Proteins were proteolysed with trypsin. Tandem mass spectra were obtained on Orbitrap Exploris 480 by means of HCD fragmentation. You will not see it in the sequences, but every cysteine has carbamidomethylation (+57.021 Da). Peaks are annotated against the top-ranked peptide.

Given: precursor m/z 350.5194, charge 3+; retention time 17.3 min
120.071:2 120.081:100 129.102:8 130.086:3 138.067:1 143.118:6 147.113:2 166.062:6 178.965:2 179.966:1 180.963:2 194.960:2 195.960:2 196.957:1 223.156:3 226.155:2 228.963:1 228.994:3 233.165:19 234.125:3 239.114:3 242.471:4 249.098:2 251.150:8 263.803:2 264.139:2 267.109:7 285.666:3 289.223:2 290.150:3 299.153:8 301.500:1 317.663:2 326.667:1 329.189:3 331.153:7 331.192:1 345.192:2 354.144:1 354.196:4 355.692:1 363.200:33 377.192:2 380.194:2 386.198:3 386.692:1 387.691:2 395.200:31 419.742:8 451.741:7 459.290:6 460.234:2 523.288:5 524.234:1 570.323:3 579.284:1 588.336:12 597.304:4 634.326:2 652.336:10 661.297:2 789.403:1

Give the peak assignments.
y1 +K 147.113 | y2 +K[Methyl] 289.223 | y4 +SM[Oxidation] 523.288 | y5 +E 652.336 | y5++ 326.667 | y6 +H 789.403 | y6++ 395.200 | y6+++ 263.803 | y7++ +I 451.741 | b4++ 264.139 | y1-H2O 129.102 | y1-NH3 130.086 | y4-CH4SO 459.290 | y5-CH4SO 588.336 | y5-H2O 634.326 | y5-H2O++ 317.663 | y6-CH4SO++ 363.200 | y6-H2O++ 386.198 | y6-NH3++ 386.692 | y7-CH4SO++ 419.742 | a2 233.165 | prec-CH4SO+++ 329.189 | internal IH-CO 223.156 | internal HE-CO 239.114 | internal HE-H2O 249.098 | internal IH 251.150 | internal HE 267.109 | internal IHE 380.194 | immonium F 120.081

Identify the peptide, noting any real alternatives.
FIHESM[Oxidation]K[Methyl]K [90%]